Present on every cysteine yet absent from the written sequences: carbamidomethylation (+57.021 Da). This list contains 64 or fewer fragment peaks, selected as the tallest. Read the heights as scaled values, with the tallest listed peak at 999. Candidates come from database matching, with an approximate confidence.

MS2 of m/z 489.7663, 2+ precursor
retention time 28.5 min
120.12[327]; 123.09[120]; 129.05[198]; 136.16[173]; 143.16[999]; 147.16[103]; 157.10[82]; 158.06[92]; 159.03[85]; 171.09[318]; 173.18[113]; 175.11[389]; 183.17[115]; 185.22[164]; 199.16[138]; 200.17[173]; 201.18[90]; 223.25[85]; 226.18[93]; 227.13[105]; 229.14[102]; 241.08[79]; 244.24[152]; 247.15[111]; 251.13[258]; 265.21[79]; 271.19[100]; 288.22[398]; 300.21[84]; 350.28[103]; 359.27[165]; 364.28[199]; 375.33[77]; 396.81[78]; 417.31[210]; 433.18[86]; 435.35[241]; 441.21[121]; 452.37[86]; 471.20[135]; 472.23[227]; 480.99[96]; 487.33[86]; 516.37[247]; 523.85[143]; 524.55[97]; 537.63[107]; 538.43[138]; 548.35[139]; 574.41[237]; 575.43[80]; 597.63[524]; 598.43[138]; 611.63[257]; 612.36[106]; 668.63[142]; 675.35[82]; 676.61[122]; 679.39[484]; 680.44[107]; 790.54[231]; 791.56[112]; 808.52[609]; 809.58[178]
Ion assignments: 136.16 immonium Y; 143.16 a2; 157.10 y1-H2O; 158.06 y1-NH3; 171.09 b2; 175.11 y1; 271.19 y2-NH3; 288.22 y2; 300.21 b3; 417.31 y3; 480.99 parent-H2O^2; 516.37 y4; 679.39 y5; 680.44 y5 M+1; 808.52 y6; 809.58 y6 M+1
Suggested sequence: GIEYVEIR (confidence 99%)
Chemical formula: C44H71N11O14; Explained intensity: 40%; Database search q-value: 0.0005

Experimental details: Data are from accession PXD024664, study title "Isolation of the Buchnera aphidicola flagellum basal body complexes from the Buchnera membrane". The sample material stems from Buchnera aphidicola str. APS (Acyrthosiphon pisum). Conditions of this sample: strain: APS (symbiont of Acyrthosiphon pisum); material: Buchnera cells isolated from pea aphids; host: Acyrthosiphon pisum line LSR1, 4th instar. The sample was digested using trypsin. The peptides were measured on Orbitrap Fusion. Fragment masses are of low resolution, good to about 0.5 m/z.